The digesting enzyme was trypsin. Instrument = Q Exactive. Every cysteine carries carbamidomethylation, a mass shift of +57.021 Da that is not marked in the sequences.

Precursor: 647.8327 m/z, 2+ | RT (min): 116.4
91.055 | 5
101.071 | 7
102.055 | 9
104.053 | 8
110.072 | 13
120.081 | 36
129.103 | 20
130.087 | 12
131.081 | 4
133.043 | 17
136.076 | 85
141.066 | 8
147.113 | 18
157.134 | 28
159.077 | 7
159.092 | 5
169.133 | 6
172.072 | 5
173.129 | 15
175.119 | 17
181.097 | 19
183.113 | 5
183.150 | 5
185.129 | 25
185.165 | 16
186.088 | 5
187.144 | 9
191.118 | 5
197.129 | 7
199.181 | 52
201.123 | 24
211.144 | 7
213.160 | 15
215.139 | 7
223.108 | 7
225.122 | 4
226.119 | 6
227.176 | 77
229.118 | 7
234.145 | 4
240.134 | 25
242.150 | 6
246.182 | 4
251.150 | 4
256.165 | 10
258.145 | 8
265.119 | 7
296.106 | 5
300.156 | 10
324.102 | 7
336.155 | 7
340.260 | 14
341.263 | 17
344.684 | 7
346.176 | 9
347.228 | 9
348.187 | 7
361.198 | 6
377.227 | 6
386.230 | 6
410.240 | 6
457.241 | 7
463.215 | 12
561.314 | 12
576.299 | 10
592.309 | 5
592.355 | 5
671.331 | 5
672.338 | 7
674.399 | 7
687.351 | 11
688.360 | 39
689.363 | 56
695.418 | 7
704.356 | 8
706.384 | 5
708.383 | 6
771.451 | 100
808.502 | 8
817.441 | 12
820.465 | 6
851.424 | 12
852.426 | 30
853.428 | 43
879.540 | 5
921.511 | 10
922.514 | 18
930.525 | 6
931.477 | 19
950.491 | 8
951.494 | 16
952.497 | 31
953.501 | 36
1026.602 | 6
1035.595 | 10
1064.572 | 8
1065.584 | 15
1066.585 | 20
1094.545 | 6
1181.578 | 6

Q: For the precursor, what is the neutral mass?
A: That works out to 1293.651 Da: (m/z − 1.00728) × 2.

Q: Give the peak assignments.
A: 175.119: y1, 361.198: y2, 561.314: y4, 674.399: y5, 771.451: y6, 386.230: y6(2+), 931.477: y7, 1094.545: y8, 1181.578: y9, 201.123: b2, 377.227: y6-H2O(2+), 457.241: y7-H2O(2+), 183.113: b2-H2O, 346.176: b3-H2O, 173.129: a2, 133.043: immonium C(cam), 136.076: immonium Y, 159.092: immonium W

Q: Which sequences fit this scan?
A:
1) LSYCPLSLWR [0.99]

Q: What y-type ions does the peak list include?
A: y1, y2, y4, y5, y6, y7, y8 and y9.